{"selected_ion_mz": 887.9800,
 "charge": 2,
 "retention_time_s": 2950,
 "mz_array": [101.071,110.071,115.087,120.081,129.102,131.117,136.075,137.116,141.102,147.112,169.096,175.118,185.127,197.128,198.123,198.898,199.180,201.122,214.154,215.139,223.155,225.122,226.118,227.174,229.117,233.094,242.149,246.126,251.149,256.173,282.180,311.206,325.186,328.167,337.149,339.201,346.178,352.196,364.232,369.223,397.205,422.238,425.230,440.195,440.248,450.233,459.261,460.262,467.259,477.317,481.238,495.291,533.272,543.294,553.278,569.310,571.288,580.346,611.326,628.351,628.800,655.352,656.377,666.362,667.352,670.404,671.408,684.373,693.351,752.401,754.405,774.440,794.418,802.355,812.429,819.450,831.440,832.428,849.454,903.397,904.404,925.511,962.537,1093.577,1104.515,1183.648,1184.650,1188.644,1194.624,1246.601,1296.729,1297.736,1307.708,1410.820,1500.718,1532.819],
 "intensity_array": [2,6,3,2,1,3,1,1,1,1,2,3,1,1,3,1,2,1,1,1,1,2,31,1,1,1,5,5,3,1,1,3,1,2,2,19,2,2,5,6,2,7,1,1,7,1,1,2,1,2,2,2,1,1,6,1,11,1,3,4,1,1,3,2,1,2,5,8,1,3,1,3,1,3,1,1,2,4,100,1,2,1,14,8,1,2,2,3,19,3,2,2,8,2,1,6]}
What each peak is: 175.118 (y1); 369.223 (y3); 655.352 (y6); 752.401 (y7); 849.454 (y8); 425.230 (y8++); 962.537 (y9); 1093.577 (y10); 1194.624 (y11); 1307.708 (y12); 1532.819 (y14); 242.149 (b2); 339.201 (b3); 467.259 (b4); 580.346 (b5); 812.429 (b7); 925.511 (b8); 352.196 (y3-NH3); 831.440 (y8-H2O); 832.428 (y8-NH3); 225.122 (b2-NH3); 450.233 (b4-NH3); 794.418 (b7-H2O); 1188.644 (b11-H2O); 214.154 (a2); 311.206 (a3); 197.128 (int. IT-H2O); 198.123 (int. QP-CO); 215.139 (int. IT); 226.118 (int. QP); 233.094 (int. TM); 328.167 (int. ITM-H2O); 346.178 (int. ITM); 440.248 (int. PQIT); 459.261 (int. ITMI); 481.238 (int. PPSAQ); 571.288 (int. PQITM); 684.373 (int. PQITMI); 101.071 (Q immonium)
Rank 1: LQPQITMIPPSAQPPR with an M+1 precursor (very likely)
PTMs: none
Share of listed intensity explained: 70%
Cleavages seen: 11 of 15
Protein: Eukaryotic translation initiation factor 4 gamma 2 (EIF4G2, P78344)
Position in protein: 490-505
Taxon: Homo sapiens
Neutral mass: 1773.945 Da (M+1 peak)
Residues whose order the peaks leave open: L1-Q2, S11-Q13

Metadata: Sample organism: Homo sapiens. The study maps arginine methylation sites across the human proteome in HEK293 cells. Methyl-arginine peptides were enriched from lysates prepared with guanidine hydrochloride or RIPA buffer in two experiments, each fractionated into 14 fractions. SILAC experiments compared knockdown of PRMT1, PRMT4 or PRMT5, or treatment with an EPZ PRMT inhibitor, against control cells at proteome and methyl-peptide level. Recorded for this sample: strain: HEK293; material: cells; extract: total proteome; method: SILAC labelling; fraction: 13. The protease here was trypsin. MS2 fragmentation method: HCD.